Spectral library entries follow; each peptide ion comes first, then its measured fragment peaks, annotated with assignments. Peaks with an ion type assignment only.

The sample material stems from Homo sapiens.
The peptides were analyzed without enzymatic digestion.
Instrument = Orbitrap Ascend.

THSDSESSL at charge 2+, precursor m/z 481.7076
[
726.267, 100 <b7-H2O>
813.303, 59 <b8-H2O>
219.134, 57 <y2>
239.113, 47 <b2>
132.102, 46 <y1>
831.314, 43 <b8>
657.250, 37 <b6>
744.280, 37 <b7>
639.238, 31 <b6-H2O>
528.205, 21 <b5>
441.174, 18 <b4>
326.147, 14 <b3>
320.123, 12 <b6-H2O++>
110.071, 11 <imm. H>
]
Confidence: firm, 99%

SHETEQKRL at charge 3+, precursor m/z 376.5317
[
1040.548, 100 <y8>
225.098, 62 <b2>
110.071, 59 <imm. H>
1127.579, 57 <prec>
416.299, 34 <y3>
354.141, 25 <b3>
544.357, 21 <y4>
527.331, 21 <y4-NH3>
370.856, 18 <prec-NH3+++>
455.190, 18 <b4>
288.204, 18 <y2>
197.104, 17 <a2>
264.169, 16 <y4-NH3++>
336.127, 12 <b3-H2O>
207.088, 12 <b2-H2O>
]
Confidence: firm, 99%

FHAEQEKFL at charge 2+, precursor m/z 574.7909
[
285.135, 100 <b2>
120.081, 79 <imm. F>
1017.481, 72 <b8>
864.448, 66 <y7>
742.317, 51 <b6>
279.170, 47 <y2>
1001.509, 37 <y8>
870.408, 34 <b7>
356.172, 30 <b3>
110.071, 19 <imm. H>
257.140, 19 <a2>
613.274, 19 <b5>
500.238, 16 <b8-H2O++>
407.265, 12 <y3>
458.189, 11 <internal AEQE>
]
Confidence: firm, 99%

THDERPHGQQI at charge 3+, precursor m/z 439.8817
[
1058.476, 100 <b9>
239.114, 47 <b2>
354.141, 24 <b3>
110.071, 21 <imm. H>
639.283, 21 <b5>
437.202, 20 <b7++>
465.713, 13 <b8++>
]
Confidence: firm, 99%